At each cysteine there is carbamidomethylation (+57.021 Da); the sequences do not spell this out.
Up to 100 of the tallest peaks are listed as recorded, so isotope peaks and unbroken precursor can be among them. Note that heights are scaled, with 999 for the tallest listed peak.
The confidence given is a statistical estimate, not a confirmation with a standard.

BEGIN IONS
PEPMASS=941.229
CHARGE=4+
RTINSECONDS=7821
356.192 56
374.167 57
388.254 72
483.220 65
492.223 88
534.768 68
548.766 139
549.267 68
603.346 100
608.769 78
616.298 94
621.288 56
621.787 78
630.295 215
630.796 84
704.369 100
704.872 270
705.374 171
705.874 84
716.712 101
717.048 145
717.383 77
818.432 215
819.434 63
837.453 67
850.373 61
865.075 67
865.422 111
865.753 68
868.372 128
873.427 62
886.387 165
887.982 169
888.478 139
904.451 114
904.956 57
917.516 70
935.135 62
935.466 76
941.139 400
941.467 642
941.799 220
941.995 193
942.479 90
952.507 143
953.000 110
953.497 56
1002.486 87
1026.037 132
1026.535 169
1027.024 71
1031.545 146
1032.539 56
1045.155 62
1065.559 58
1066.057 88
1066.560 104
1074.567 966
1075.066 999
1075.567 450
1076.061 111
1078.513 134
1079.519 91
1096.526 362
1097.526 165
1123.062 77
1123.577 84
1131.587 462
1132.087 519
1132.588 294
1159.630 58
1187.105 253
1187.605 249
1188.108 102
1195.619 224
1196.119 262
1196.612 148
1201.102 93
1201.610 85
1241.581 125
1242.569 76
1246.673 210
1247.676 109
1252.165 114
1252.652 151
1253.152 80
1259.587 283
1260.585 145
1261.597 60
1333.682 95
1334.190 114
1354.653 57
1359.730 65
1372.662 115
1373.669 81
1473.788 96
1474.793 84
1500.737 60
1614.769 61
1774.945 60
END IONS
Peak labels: y3 +LQK 388.254, y5 +SQ 603.346, y7 +SQ 818.432, y8 +V 917.516, y9 +N 1031.545, y10 +K 1159.630, y11 +S 1246.673, y12 +I 1359.730, y13 +N 1473.788, y15(2+) +SL 837.453, y16 +T 1774.945, y16(2+) 887.982, y17(2+) +E 952.507, y18(2+) +F 1026.037, y19(2+) +P 1074.567, y19(3+) 716.712, y20(2+) +N 1131.587, y21(2+) +Q 1195.619, y22(2+) +I 1252.165, y23(2+) +Y 1333.682, b8 886.387, b9(2+) +P 492.223, b10 +L 1096.526, b10(2+) 548.766, b11 +Y 1259.587, b11(2+) 630.295, b12 +I 1372.662, b13 +Q 1500.737, b14 +N 1614.769, y19-H2O(2+) 1065.559, y19-NH3(2+) 1066.057, y20-NH3(2+) 1123.062, y21-NH3(2+) 1187.105, b4-NH3 483.220, b8-H2O 868.372, b10-H2O 1078.513, b11-H2O 1241.581, b11-H2O(2+) 621.288, b11-NH3(2+) 621.787, b12-H2O 1354.653, IQN internal 356.192, PFE internal 374.167, b10(2+) iso1 549.267, b11(2+) iso1 630.796, y19(3+) iso1 717.048, y19(3+) iso2 717.383, y7 iso1 819.434, y16(2+) iso1 888.478, y17(2+) iso1 953.000, y17(2+) iso2 953.497, y18(2+) iso1 1026.535, y9 iso1 1032.539, y19-NH3(2+) iso1 1066.560, y19(2+) iso1 1075.066, y19(2+) iso2 1075.567, y19(2+) iso3 1076.061, b10-H2O iso1 1079.519, b10 iso1 1097.526, y20(2+) iso1 1132.087, y20(2+) iso2 1132.588, y21-NH3(2+) iso1 1187.605, y21-NH3(2+) iso2 1188.108, y21(2+) iso1 1196.119, y21(2+) iso2 1196.612, y11 iso1 1247.676, b11 iso1 1260.585, b11 iso2 1261.597, y23(2+) iso1 1334.190, b12 iso1 1373.669, y13 iso1 1474.793
Top candidate: EQNKPDSSPLYIQNPFETSLNISKNVSQSQLQK (prob. 99%)
Chemical formula: C163H261N45O57 | Monoisotopic mass: 3760.8908 Da | Backbone bonds with an ion: 20 of 32 | Measured neutral mass: 3760.887 Da | Order taken from the database: E1-S8, S19-L20, S27-Q28, S29-Q30, L31-K33

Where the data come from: Species listed for the study: Homo sapiens and Mus musculus. Proteolysis was carried out with trypsin. Mass spectrometer: Q Exactive.